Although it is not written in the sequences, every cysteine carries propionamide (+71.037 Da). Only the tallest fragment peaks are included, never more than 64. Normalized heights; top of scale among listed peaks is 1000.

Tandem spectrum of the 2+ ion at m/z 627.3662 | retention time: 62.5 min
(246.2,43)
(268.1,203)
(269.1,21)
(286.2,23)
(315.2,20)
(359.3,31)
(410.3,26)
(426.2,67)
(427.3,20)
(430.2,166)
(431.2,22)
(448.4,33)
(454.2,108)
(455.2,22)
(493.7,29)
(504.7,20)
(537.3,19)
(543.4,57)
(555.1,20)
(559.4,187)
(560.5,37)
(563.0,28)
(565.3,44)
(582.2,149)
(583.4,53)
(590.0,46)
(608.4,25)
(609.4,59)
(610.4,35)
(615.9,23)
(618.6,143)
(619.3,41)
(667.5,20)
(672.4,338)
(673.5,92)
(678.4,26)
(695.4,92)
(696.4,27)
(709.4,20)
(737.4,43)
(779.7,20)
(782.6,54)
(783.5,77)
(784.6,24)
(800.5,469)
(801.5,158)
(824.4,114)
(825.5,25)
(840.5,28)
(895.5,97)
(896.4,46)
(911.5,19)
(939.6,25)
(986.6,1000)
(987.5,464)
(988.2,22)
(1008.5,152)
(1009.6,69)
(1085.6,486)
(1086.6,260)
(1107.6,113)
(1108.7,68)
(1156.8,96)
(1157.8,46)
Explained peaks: y2 +VK at 246.2 | y3 +L at 359.3 | y4 +A at 430.2 | y5 +E at 559.4 | y6 +L at 672.4 | y7 +Q at 800.5 | y8 +W at 986.6 | y9 +V at 1085.6 | y9^2 at 543.4 | y10 +A at 1156.8 | b3 +PAV at 268.1 | b4 +W at 454.2 | b5 +Q at 582.2 | b6 +L at 695.4 | b7 +E at 824.4 | b8 +A at 895.5 | b9 +L at 1008.5 | b10 +V at 1107.6 | y7-NH3 at 783.5 | b5-NH3 at 565.3 | b6-NH3 at 678.4 | a4 at 426.2 | p-H2O^2 at 618.6 | y4 isotope at 431.2 | b4 isotope at 455.2 | y5 isotope at 560.5 | b5 isotope at 583.4 | y6 isotope at 673.5 | b6 isotope at 696.4 | y7-NH3 isotope at 784.6 | y7 isotope at 801.5 | b7 isotope at 825.5 | b8 isotope at 896.4 | y8 isotope at 987.5 | b9 isotope at 1009.6 | y9 isotope at 1086.6 | b10 isotope at 1108.7 | y10 isotope at 1157.8
Top hit: PAVWQLEALVK
Confidence in the match: high
PTMs: none
Calculated mass: 1252.7180 Da
Bonds covered: 10 of 10
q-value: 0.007
Precursor neutral mass: 1252.718 Da

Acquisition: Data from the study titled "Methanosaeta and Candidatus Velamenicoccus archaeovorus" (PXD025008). Recorded for this sample: run type: fraction series; organism: Methanosaeta and Candidatus Velamenicoccus archaeovorus (enrichment culture); material: cells; medium: methanogenic medium with limonene as carbon source; extract: 10 000 S pellet (10kS cells); fraction: gel slice 04. Digested with trypsin. Fragment spectra were generated by CID and measured on LTQ Orbitrap Velos. Fragment masses are of low resolution, good to about 0.5 m/z.